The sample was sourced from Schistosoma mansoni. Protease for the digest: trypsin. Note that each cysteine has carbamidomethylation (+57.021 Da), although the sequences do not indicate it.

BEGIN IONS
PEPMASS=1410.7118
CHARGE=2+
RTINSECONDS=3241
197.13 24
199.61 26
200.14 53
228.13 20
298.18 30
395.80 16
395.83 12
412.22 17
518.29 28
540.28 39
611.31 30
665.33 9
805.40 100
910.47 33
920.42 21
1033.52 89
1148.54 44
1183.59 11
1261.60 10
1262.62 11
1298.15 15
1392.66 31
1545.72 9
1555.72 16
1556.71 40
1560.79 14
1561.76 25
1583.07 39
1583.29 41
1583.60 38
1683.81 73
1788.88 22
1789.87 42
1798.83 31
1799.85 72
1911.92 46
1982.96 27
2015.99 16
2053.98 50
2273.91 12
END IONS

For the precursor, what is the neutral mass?
First m/z − 1.00728, then × 2: 2819.409 Da.

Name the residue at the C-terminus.
K, that is, lysine.

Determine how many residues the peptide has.
Peptide length = 25 residues.

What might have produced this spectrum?
NIPVTNQAAIDKYMIDLDGTENKEK
Estimated confidence: almost certain

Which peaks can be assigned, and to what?
805.40: y7
1033.52: y9
1683.81: y14
200.14: a2
2053.98: y18
1911.92: y16
1148.54: y10
1392.66: y12
1798.83: y15
611.31: int(PVTNQA)
298.18: int(PVT)
518.29: y4
1982.96: y17
197.13: int(PV)
920.42: y8
228.13: b2
412.22: int(PVTN)
2015.99: b18
1555.72: y13
1261.60: y11

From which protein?
Enolase (ENO, Q27877), residues 81 to 105.